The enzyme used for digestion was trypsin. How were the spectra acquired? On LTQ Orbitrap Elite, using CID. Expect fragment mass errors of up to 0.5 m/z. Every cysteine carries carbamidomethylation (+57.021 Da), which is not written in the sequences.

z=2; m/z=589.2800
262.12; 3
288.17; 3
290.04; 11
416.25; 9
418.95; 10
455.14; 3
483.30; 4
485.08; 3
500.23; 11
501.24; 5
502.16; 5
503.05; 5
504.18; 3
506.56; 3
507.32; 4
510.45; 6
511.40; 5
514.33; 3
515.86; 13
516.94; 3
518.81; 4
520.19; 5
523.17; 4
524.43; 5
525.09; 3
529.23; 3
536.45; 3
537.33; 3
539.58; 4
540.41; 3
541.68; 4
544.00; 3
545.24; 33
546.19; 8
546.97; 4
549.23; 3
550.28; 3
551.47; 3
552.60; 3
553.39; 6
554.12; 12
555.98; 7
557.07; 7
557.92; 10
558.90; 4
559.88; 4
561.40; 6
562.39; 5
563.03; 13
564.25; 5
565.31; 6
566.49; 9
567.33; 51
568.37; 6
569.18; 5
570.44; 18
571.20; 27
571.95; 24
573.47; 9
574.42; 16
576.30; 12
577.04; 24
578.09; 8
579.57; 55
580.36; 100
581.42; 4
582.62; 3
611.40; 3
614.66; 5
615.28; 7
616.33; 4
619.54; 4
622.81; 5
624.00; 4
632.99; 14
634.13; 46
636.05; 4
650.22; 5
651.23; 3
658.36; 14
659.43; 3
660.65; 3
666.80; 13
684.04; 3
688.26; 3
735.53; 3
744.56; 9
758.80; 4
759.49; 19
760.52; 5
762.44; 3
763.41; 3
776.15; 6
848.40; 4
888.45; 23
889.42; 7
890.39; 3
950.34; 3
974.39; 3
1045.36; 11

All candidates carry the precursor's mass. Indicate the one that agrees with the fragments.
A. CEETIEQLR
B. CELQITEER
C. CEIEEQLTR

The answer is A. Count of matched b and y ions: 12 for A, 2 for B and 3 for C.

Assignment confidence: confident
Fragment matches: {"288.17": "y2", "416.25": "y3", "545.24": "y4", "658.36": "y5", "759.49": "y6", "888.45": "y7", "290.04": "b2", "418.95": "b3", "520.19": "b4", "500.23": "y8-H2O++", "615.28": "b5-H2O", "262.12": "a2", "580.36": "precursor-H2O++", "546.19": "y4 isotope", "659.43": "y5 isotope", "760.52": "y6 isotope", "889.42": "y7 isotope"}